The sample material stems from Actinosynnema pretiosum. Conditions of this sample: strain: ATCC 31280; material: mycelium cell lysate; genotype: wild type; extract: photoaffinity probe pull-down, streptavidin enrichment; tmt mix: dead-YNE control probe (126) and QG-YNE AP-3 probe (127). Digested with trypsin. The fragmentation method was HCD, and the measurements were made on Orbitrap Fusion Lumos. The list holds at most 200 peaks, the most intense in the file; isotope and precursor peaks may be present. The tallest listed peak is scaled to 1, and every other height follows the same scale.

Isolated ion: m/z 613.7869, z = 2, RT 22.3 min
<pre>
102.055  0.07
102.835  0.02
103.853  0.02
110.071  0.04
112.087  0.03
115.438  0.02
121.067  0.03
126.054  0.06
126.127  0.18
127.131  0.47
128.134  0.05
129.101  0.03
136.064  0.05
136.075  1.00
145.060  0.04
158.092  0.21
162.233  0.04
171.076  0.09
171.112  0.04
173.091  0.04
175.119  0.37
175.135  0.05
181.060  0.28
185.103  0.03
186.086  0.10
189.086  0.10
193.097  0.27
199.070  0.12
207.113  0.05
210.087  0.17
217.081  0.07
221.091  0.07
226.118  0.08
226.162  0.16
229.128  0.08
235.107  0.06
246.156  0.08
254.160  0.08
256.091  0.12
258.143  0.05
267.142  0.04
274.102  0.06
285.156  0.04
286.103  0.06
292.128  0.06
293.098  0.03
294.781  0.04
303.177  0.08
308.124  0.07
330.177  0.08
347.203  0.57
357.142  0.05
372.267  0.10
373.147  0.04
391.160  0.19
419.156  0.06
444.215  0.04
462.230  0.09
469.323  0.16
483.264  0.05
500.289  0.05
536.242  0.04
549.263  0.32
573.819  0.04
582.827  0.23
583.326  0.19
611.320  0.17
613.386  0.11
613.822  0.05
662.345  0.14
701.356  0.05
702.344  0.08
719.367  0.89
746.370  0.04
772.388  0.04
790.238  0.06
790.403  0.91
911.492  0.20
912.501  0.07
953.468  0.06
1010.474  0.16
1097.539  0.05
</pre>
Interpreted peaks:
a(1): 102.06
imm(R-NH3): 112.09
imm(Y): 136.08
internal SG: 145.06
y(1)-NH3: 158.09
internal GL: 171.11
internal TA: 173.09
y(1): 175.12
a(2): 189.09
internal GY-CO: 193.10
b(2)-H2O: 199.07
internal YA-CO: 207.11
b(2): 217.08
internal GY: 221.09
y(2)-NH3: 229.13
internal YA: 235.11
y(2): 246.16
b(3)-H2O: 256.09
internal GLS: 258.14
b(3): 274.10
internal GYA: 292.13
internal SGY: 308.12
y(3)-NH3: 330.18
y(3): 347.20
b(4)-H2O: 419.16
y(4)-H2O: 444.22
y(4): 462.23
y(5): 549.26
y(6): 662.35
y(7)-H2O: 701.36
y(7)-NH3: 702.34
y(7): 719.37
y(8)-H2O: 772.39
y(8): 790.40
y(9): 953.47
Suggested sequence: ESGYAGLSDTAR, 99%
Modifications: none
Monoisotopic mass: 1225.5575 Da
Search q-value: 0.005
From protein: Glutamine synthetase (glnA, A0AA45LCL5)
Taxon: Actinosynnema pretiosum
Termini: one end was not made by the enzyme
Order not shown by the fragments: E1-S2